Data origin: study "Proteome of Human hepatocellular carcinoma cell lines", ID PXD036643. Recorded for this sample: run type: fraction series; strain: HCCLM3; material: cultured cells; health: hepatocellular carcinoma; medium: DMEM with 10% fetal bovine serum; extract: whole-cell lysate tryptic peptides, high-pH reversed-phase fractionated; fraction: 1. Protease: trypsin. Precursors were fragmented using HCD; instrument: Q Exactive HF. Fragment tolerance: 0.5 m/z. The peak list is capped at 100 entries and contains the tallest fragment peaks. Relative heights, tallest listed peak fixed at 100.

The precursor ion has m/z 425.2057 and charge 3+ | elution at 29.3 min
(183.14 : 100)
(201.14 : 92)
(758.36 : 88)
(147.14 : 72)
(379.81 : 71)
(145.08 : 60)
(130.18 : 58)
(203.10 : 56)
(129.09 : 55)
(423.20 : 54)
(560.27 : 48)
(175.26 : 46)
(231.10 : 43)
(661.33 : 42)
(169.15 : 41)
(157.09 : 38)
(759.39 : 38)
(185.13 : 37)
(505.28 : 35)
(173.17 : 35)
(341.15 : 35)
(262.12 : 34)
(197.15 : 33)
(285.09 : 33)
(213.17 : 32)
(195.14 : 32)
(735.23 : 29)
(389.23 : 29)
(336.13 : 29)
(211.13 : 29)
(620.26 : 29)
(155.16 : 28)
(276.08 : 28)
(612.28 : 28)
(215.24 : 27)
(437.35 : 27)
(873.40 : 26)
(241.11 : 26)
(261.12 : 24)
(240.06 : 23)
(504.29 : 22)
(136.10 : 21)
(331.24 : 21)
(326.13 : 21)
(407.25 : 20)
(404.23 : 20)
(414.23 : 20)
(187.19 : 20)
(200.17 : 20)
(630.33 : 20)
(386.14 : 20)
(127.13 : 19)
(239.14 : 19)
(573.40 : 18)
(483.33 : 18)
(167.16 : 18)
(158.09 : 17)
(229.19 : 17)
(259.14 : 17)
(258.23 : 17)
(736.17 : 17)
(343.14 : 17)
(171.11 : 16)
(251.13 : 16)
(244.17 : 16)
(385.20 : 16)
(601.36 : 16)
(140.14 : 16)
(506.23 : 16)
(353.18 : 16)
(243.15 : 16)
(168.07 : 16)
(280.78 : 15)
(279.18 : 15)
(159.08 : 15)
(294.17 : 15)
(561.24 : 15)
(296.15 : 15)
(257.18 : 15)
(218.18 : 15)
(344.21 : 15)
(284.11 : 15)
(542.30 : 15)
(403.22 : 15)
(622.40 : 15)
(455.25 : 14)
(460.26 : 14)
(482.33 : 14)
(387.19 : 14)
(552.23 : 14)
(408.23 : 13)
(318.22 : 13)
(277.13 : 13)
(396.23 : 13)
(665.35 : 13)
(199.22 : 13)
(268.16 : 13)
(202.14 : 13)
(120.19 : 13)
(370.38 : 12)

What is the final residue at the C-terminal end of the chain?
K, lysine.

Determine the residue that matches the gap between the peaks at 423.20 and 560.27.
Measured gap 137.07 versus residue mass 137.06: a match to histidine (H).

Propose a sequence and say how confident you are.
1. ATEVDPTHFEK, probability 99%

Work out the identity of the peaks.
m/z 758.36: y6
m/z 147.14: y1
m/z 379.81: y6^2
m/z 145.08: a2
m/z 129.09: y1-H2O
m/z 423.20: y3
m/z 560.27: y4
m/z 661.33: y5
m/z 759.39: y6+i
m/z 173.17: b2
m/z 276.08: y2
m/z 437.35: y7^2
m/z 873.40: y7
m/z 331.24: y5^2
m/z 561.24: y4+i
m/z 284.11: b3-H2O
m/z 542.30: y4-H2O or y9-H2O^2
m/z 120.19: Imm-F

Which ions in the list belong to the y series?
y1, y2, y3, y4, y5, y6 and y7.

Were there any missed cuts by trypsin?
It has none.

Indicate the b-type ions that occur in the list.
b2.